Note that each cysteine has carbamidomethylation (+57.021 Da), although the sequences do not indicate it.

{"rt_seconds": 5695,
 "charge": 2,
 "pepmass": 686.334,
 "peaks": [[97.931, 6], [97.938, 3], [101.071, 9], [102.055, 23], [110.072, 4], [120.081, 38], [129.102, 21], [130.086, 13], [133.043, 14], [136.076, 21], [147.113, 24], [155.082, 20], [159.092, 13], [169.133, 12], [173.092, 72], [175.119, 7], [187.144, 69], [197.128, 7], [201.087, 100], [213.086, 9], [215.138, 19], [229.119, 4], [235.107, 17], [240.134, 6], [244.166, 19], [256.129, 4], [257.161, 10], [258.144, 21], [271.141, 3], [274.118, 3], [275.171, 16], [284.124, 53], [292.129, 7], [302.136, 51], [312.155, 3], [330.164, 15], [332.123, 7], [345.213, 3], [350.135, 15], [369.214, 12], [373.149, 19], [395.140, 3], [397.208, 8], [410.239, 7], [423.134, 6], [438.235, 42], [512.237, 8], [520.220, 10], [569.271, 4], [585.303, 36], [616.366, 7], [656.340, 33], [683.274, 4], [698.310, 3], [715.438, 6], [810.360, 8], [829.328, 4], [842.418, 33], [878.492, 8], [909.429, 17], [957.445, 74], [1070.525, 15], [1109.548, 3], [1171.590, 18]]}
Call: AETIDWAFYQK
Probability: 0.99
Elemental formula: C65H90N14O19
Calculated monoisotopic mass: 1370.6507 Da
Share of listed intensity explained: 78%
Cleavages seen: 9 of 10
Peak assignments:
101.071: Imm-Q
102.055: Imm-E
120.081: Imm-F
129.102: y1-18
130.086: y1-17
136.076: Imm-Y
147.113: y1
159.092: Imm-W
173.092: a2
187.144: TI-28 internal
197.128: TI-18 internal
201.087: b2
215.138: TI internal
229.119: ID internal
257.161: y2-18
258.144: y2-17
275.171: y2
284.124: b3-18
292.129: YQ internal
302.136: b3
312.155: TID-18 internal
330.164: TID internal
373.149: DWA internal
397.208: b4-18
438.235: y3
512.237: b5-18
520.220: DWAF internal
585.303: y4
656.340: y5
698.310: b6-18
842.418: y6
957.445: y7
1070.525: y8

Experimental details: Sampled organism(s): Nematostella vectensis. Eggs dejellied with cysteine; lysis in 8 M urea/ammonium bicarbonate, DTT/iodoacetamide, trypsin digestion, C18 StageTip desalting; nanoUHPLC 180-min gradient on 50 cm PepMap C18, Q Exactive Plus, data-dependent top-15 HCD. The digesting enzyme was trypsin. Dissociation method: HCD.